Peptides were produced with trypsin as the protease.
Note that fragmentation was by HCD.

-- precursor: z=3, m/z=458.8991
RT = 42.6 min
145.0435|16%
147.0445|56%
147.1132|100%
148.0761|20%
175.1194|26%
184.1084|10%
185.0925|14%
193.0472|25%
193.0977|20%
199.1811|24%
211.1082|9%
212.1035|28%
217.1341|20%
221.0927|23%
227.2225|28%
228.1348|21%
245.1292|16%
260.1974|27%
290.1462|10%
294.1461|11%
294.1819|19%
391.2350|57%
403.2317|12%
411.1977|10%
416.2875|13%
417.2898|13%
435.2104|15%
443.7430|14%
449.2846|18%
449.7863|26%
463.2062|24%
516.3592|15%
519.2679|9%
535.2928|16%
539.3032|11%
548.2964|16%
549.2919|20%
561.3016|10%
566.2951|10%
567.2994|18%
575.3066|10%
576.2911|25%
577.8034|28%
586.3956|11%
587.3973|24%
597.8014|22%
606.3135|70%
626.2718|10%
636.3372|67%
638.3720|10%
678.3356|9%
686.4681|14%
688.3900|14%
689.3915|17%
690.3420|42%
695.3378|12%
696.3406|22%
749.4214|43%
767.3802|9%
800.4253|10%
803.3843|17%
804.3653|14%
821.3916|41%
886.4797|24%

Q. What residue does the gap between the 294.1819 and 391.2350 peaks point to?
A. Taking the difference yields 97.0531, in agreement with proline (P), residue mass 97.0528.

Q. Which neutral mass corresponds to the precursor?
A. 1373.675 Da [(m/z − 1.00728) × 3].

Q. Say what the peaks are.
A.
147.1132,y1
193.0977,a2
212.1035,int. GGP
221.0927,b2
294.1819,y2
391.2350,y3
443.7430,y8^2
535.2928,y5
549.2919,y10^2
577.8034,y11^2
597.8014,y12-NH3^2
606.3135,y12^2
626.2718,b6
636.3372,y6
749.4214,y7
886.4797,y8

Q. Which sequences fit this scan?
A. YGGPNHITGSPFK, probability 0.99

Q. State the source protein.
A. Filamin-B isoform X1 (flnba, A0AC58GU10), residues 2457 to 2469.